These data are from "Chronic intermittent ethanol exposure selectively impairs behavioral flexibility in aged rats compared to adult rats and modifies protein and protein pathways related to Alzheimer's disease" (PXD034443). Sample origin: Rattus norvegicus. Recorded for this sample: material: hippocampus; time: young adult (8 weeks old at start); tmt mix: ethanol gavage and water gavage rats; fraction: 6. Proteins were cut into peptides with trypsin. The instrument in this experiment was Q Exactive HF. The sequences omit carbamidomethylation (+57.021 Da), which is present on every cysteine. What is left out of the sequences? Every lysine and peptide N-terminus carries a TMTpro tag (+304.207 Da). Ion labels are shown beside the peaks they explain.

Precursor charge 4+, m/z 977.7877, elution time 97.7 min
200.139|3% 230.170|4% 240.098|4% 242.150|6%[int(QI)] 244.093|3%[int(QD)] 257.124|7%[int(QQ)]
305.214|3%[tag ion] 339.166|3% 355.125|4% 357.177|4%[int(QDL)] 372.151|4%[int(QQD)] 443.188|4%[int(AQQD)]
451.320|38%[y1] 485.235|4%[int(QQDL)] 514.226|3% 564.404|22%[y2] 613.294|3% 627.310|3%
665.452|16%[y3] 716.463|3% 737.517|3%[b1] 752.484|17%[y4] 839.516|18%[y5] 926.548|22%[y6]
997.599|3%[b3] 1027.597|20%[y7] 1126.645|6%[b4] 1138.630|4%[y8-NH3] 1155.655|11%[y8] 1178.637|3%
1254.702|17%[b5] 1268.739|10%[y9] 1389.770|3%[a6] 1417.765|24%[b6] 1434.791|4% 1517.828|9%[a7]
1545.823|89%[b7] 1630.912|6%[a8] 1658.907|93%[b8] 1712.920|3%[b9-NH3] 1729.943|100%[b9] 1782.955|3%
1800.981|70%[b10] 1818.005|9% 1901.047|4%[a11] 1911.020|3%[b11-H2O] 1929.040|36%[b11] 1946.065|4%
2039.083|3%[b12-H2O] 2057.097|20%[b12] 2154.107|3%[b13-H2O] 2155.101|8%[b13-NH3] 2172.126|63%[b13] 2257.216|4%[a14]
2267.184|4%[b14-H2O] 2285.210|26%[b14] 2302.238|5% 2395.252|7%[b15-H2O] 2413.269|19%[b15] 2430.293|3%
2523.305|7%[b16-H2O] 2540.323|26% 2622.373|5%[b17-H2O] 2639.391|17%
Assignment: KMEEQYQIAAQQDLQQVLQTSSSTLK
Confidence: 99%
Modified residues: only the fixed ones; Calculated monoisotopic mass: 3907.1183 Da; Mass error: +0.9 ppm; Explained intensity: 89%; Cleavages seen: 23 of 25; Protein: Glypican 5 (Gpc5, A0ABK0LRH5); Position in protein: 145-170; Taxon: Rattus norvegicus; Measured neutral mass: 3907.122 Da; Order taken from the database: M2-E3, Q16-V17